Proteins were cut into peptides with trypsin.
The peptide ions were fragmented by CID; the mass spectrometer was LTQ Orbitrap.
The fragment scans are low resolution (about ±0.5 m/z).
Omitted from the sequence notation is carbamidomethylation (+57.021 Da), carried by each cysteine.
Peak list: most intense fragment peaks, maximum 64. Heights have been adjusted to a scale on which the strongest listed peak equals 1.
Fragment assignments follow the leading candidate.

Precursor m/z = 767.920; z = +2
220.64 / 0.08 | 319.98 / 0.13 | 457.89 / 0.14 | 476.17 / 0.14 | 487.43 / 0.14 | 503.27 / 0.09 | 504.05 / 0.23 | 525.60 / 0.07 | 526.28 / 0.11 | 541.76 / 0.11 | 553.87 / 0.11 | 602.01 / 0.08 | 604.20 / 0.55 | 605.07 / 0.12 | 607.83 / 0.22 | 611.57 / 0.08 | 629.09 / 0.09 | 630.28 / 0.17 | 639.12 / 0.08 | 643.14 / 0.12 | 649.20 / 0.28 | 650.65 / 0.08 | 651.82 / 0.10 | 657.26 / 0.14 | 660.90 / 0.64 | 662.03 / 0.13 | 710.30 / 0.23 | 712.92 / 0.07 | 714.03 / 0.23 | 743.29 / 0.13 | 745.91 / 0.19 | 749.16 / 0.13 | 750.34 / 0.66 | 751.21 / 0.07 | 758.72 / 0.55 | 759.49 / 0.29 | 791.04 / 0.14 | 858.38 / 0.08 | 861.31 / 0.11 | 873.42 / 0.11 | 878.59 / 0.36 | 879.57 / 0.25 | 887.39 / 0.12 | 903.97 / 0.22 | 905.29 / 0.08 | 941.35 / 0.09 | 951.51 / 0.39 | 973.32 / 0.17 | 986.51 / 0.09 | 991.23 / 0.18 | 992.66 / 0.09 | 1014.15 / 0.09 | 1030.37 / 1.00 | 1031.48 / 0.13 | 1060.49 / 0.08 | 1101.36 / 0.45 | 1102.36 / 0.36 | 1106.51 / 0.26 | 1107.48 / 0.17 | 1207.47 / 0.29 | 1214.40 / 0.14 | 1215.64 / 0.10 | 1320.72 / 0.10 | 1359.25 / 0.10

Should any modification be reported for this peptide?
No modification to report.

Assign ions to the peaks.
y6: 649.20
y7: 750.34
y8: 878.59
y10: 1106.51
y10++: 553.87
y11: 1207.47
y11++: 604.20
y12: 1320.72
y12++: 660.90
y13++: 710.30
b6: 657.26
y4-H2O: 503.27
y8-NH3: 861.31
b5-H2O: 526.28
b6-H2O: 639.12
b12-H2O: 1214.40
a8: 858.38
p-H2O++: 758.72
y7 isotope: 751.21
y8 isotope: 879.57
y10 isotope: 1107.48

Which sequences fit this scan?
* DVLTDIQTGAFAKR [99%]